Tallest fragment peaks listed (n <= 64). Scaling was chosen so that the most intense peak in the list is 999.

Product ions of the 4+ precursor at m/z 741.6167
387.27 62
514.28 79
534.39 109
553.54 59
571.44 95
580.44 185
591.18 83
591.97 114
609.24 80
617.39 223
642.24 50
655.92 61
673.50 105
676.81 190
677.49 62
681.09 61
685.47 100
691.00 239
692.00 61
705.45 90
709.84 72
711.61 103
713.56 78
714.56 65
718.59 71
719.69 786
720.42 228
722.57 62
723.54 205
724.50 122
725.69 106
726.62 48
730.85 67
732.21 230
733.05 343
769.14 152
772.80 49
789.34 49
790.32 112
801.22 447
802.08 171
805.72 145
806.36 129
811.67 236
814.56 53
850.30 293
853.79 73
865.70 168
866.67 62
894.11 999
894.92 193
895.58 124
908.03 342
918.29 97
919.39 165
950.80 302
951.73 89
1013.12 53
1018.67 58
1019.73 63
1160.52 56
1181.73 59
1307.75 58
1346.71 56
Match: QNC(pam)DQFEKLGEYGFQNALIVRYTR, probability 0.70
Labelled peaks: 514.28 b4-H2O; 534.39 y13³⁺; 553.54 y9²⁺; 617.39 y10²⁺; 642.24 b5-H2O; 676.81 y17³⁺; 691.00 y11²⁺; 719.69 y12²⁺; 790.32 b6-NH3 or y6-NH3; 801.22 y13²⁺; 811.67 y20³⁺; 865.70 y14²⁺; 894.11 y15²⁺; 908.03 y22³⁺; 918.29 b7-H2O; 919.39 b7-NH3; 950.80 y16²⁺; 1160.52 b9-NH3; 1346.71 b11-NH3

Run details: The sample originates from Staphylococcus aureus. Sample conditions: genotype: srtA deletion; treatment: albumin bait; extract: albumin pull-down. Protein cleavage by trypsin. Recorded with CID fragmentation (instrument: LTQ Orbitrap Elite). Fragment tolerance: 0.5 m/z.